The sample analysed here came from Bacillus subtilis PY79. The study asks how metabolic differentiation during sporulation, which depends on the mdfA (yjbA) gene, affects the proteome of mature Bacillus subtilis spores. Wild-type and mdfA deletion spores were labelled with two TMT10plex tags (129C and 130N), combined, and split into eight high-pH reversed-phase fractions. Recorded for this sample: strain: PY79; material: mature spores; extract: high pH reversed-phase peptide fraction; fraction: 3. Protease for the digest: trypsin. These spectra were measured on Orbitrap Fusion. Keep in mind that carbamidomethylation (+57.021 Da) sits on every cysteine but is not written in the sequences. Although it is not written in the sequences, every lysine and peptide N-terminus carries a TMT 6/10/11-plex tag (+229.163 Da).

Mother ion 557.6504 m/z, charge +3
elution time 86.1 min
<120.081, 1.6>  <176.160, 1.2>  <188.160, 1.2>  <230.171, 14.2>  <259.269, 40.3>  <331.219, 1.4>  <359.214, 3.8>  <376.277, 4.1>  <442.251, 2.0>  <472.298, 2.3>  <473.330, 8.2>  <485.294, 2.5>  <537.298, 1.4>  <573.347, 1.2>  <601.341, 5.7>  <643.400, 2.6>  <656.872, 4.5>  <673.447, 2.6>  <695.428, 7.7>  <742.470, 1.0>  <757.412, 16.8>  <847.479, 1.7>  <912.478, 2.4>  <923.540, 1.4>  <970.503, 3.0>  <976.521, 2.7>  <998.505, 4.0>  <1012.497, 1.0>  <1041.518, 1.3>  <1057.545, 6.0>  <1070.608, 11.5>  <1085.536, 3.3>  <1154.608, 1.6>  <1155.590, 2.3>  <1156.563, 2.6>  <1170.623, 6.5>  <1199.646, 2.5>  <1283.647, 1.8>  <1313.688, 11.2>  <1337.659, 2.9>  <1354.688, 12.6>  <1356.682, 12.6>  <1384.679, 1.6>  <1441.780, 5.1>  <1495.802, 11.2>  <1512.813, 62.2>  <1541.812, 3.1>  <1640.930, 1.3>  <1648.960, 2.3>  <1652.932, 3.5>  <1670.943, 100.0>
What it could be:
1. EIEFVESLPK + a sodium ion in place of a proton (+21.982 Da) (site open), 40%
Measured neutral mass: 1669.929 Da
Fragment assignments:
376.28 → y1
473.33 → y2
673.45 → y4
923.54 → y6
1070.61 → y7
1199.65 → y8
656.87 → y9++
359.21 → b1
472.30 → b2
601.34 → b3
847.48 → b5
998.51 → b6
1085.54 → b7
331.22 → a1
573.35 → a3
970.50 → a6
1057.55 → a7
1670.94 → p
120.08 → immonium F
230.17 → intact tag